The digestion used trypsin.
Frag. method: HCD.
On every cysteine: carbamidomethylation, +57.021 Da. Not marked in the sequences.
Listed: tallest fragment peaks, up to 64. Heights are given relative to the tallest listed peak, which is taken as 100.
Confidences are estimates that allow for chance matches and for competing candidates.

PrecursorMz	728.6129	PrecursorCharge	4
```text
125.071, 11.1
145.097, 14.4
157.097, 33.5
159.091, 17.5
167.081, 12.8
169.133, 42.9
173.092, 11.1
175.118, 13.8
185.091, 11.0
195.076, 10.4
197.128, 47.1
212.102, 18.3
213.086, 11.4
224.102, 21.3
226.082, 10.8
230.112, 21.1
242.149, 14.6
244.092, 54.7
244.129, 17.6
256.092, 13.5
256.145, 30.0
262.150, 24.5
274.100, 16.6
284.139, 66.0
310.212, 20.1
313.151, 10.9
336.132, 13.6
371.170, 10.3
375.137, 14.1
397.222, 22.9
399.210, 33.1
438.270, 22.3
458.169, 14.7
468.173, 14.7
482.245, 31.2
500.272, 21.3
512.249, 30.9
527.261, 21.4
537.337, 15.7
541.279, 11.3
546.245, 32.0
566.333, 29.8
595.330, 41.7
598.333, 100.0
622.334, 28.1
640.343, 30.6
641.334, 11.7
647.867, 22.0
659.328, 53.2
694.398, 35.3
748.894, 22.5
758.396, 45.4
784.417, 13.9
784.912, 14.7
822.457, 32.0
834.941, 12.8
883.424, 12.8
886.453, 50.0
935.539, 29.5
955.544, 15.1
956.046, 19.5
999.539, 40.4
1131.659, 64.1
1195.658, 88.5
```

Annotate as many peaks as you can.
y1 at 175.118, y2 at 262.150, y3 at 399.210, y4 at 546.245, y5 at 659.328, y6 at 758.396, y7 at 886.453, y8 at 999.539, y8(2+) at 500.272, y10 at 1195.658, y10(2+) at 598.333, y11(2+) at 647.867, y13(2+) at 748.894, y14(2+) at 784.417, y15(2+) at 834.941, b2 at 157.097, b3 at 244.129, b5 at 527.261, b6 at 640.343, b8 at 883.424, y4-CH4SO at 482.245, y5-CH4SO at 595.330, y6-CH4SO at 694.398, y7-CH4SO at 822.457, y8-CH4SO at 935.539, y10-CH4SO at 1131.659, y10-CH4SO(2+) at 566.333, b6-H2O at 622.334, int TA-CO at 145.097, int SP-H2O at 167.081, int VP-CO at 169.133, int TA at 173.092, int SP at 185.091, int VP at 197.128, int TQ-H2O at 212.102, int TQ at 230.112, int LQ at 242.149, int DQ at 244.092, int PW-CO at 256.145, int PW at 284.139, int PVL at 310.212, int SPW at 371.170, int PWI at 397.222, int PVLQ at 438.270, int PWID at 512.249, int PVLQV at 537.337, imm(W) at 159.091, y14(2+) isotope at 784.912

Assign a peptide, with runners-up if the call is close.
VGSPWIDQMTQTASDVPVLQVIM[+15.9949]HSR - 99%